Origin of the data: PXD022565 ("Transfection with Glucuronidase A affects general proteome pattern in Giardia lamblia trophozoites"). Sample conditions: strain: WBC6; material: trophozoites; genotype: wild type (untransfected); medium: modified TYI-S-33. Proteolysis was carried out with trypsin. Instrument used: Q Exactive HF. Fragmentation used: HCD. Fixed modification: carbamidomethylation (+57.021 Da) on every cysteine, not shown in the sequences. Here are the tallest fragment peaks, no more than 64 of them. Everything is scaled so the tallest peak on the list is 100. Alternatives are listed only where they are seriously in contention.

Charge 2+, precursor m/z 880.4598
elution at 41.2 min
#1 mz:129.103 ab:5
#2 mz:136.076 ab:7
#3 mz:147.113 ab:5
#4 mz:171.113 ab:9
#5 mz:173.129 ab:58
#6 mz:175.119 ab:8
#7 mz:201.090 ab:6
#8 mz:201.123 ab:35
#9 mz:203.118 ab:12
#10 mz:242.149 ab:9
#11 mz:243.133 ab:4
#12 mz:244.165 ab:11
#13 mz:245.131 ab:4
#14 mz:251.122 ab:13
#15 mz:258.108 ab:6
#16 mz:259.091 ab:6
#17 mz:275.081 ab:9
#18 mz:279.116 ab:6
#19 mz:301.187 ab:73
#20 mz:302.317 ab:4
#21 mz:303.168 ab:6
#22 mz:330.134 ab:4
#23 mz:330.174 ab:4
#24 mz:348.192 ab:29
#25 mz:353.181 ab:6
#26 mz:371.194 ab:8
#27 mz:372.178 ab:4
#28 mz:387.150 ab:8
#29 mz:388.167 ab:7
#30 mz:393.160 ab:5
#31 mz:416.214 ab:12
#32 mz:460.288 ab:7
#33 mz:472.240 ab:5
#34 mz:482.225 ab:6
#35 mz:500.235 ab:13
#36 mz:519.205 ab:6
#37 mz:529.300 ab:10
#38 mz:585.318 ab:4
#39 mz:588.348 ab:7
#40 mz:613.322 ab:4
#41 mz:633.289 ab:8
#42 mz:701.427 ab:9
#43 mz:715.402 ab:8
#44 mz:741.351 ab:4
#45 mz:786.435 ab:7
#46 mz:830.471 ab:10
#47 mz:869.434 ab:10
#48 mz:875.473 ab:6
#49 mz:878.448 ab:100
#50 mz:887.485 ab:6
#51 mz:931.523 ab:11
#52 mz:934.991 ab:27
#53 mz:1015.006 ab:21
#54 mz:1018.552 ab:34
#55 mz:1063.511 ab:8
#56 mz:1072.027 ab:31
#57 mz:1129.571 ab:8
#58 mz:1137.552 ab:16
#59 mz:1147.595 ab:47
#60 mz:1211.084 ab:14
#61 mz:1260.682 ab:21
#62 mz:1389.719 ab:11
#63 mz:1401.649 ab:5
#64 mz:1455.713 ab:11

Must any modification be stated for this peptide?
No modifications to list.

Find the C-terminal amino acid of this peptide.
The residue is arginine (R).

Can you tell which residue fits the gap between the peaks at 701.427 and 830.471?
Difference 129.044, in line with glutamate (E) (residue mass 129.043).

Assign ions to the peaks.
175.119 y1 +R, 460.288 y4 +TAL, 588.348 y5 +Q, 701.427 y6 +L, 830.471 y7 +E, 931.523 y8 +T, 1018.552 y9 +S, 1147.595 y10 +E, 1260.682 y11 +I, 1389.719 y12 +E, 171.113 b2 +LG, 242.149 b3 +A, 371.194 b4 +E, 500.235 b5 +E, 613.322 b6 +I, 1129.571 y10-H2O, 353.181 b4-H2O, 482.225 b5-H2O, 472.240 a5, 258.108 int GAE, 372.178 int EEI, 387.150 int GAEE

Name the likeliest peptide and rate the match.
LGAEEIESTELQTALR - 99%

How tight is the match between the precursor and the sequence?
The m/z should be 880.4573 in theory, so the error is +2.9 ppm.

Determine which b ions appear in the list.
b2, b3, b4, b5 and b6.